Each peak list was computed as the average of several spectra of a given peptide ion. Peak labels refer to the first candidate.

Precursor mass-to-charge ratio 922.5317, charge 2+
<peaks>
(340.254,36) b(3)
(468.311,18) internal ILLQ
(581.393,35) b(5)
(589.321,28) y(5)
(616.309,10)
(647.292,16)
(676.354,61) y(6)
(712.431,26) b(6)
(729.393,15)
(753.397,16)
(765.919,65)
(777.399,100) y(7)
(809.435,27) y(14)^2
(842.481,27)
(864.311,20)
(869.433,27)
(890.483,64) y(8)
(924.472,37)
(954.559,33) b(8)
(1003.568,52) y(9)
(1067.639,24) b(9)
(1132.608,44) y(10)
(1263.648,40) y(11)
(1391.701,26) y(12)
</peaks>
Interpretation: IILLQMELITSTDVVR
Match confidence: 0.99
Modifications: none
Monoisotopic mass: 1843.0489 Da
Intensity explained: 72%
Stretches of unproven order: T12-R16

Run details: Organism: Zea mays. These are CID spectra.